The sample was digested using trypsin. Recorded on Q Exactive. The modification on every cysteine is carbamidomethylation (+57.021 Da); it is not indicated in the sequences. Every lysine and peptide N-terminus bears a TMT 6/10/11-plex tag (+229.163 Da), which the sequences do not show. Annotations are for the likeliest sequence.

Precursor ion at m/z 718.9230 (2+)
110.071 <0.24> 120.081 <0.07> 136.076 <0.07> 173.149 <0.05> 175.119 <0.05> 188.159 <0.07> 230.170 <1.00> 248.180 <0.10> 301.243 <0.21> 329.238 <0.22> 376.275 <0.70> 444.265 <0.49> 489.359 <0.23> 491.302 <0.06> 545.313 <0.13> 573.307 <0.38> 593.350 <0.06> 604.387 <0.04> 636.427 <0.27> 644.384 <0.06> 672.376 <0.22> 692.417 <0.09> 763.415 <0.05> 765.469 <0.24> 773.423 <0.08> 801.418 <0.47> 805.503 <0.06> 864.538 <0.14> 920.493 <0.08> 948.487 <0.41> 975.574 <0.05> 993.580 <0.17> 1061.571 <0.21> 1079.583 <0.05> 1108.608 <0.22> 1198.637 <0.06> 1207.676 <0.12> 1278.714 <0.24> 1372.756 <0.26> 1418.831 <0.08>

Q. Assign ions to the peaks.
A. 376.275 = y1 +K, 489.359 = y2 +I, 636.427 = y3 +F, 765.469 = y4 +E, 864.538 = y5 +V, 993.580 = y6 +E, 1108.608 = y7 +D, 329.238 = b1 +V, 444.265 = b2 +D, 573.307 = b3 +E, 672.376 = b4 +V, 801.418 = b5 +E, 948.487 = b6 +F, 1061.571 = b7 +I, 975.574 = y6-H2O, 301.243 = a1, 545.313 = a3, 644.384 = a4, 773.423 = a5, 920.493 = a6, 120.081 = F immonium, 230.170 = intact tag

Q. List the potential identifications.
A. VDEVEFIK (firm, 99%)

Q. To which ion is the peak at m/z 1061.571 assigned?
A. m/z 1061.571 is labelled b7, which refers to the first 7 residues (VDEVEFI), charge 1+.

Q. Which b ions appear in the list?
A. b1, b2, b3, b4, b5, b6 and b7.

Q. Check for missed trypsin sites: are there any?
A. Missed cleavages: none.

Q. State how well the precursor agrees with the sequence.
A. m/z (calc) = 718.9237; error = -1.0 ppm.